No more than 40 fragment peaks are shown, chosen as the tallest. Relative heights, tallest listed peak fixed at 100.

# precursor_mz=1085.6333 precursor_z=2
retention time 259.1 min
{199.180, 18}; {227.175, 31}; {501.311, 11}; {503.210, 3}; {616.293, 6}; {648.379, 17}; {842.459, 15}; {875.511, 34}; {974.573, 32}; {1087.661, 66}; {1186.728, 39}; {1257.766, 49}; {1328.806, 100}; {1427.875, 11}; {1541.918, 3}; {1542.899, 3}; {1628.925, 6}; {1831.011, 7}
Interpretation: IILSDSNVAAVLVNIFGGIVR (prob. 99%)
Molecular formula: C99H168N26O28 | Theoretical neutral mass: 2169.2521 Da | Mass error: -0.0 ppm | From protein: Succinate--CoA ligase [ADP-forming] subunit beta (sucC, Q88FB2) | Taxon: Pseudomonas putida | Residues whose order the peaks leave open: S4-D5, N14-I15, G17-R21
Peak labels:
{199.180, 18} [a2]; {227.175, 31} [b2]; {501.311, 11} [y5]; {503.210, 3} [none]; {616.293, 6} [none]; {648.379, 17} [y6]; {842.459, 15} [b8]; {875.511, 34} [y8]; {974.573, 32} [y9]; {1087.661, 66} [y10]; {1186.728, 39} [y11]; {1257.766, 49} [y12]; {1328.806, 100} [y13]; {1427.875, 11} [y14]; {1541.918, 3} [y15]; {1542.899, 3} [none]; {1628.925, 6} [y16]; {1831.011, 7} [y18]

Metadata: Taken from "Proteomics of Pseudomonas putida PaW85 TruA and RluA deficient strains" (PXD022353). Taxonomy: Pseudomonas putida KT2440. Sample conditions: strain: PaW85 (KT2440 isogenic); material: whole cells; genotype: wild type; medium: M9 glucose + casamino acids; time: mid-log phase. The sample was digested using trypsin. Measured on LTQ Orbitrap XL.